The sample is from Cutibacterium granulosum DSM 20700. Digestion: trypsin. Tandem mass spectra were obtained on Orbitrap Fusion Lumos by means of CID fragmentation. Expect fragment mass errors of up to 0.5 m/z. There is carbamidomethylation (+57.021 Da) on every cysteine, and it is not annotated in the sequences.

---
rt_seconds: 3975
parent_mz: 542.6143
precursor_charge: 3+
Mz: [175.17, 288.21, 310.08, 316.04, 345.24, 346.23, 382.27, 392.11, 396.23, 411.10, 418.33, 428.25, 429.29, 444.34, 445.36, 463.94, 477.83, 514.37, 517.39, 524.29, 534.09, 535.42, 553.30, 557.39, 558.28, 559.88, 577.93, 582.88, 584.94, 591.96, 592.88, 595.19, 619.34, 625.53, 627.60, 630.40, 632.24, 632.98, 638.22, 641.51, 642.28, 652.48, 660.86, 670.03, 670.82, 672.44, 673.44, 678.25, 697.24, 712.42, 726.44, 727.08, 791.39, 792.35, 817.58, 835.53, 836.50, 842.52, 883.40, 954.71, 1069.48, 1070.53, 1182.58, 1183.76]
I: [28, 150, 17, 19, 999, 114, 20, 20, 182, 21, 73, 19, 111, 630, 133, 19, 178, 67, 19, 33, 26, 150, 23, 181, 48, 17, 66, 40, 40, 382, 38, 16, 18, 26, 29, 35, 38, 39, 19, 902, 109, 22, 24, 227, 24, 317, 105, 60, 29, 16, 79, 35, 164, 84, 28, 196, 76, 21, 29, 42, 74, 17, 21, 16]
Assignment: GRDFSDIYDLVGLR (secure)
Modifications: none
Theoretical neutral mass: 1624.8209 Da
Error: +0.1 ppm
Share of listed intensity explained: 81%
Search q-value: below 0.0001
Measured neutral mass: 1624.821 Da
Order not fixed by the main ion series: G1-D6
Peak labels: 345.24 -> y3, 641.51 -> b11 2+, 444.34 -> y4, 591.96 -> b10 2+, 672.44 -> y6, 670.03 -> b12 2+, 835.53 -> y7, 396.23 -> b7 2+, 557.39 -> y5, 477.83 -> b8 2+, 791.39 -> b7, 535.42 -> b9 2+, 288.21 -> y2, 445.36 -> y4 isotope, 673.44 -> y6 isotope, 792.35 -> b7 isotope, 726.44 -> b13 2+, 836.50 -> y7 isotope, 1069.48 -> b9, 418.33 -> y7 2+, 678.25 -> b6, 558.28 -> y5 isotope, 582.88 -> b10-H2O 2+, 175.17 -> y1, 660.86 -> b12-H2O 2+, 1182.58 -> b10, 1070.53 -> b9 isotope, 1183.76 -> b10 isotope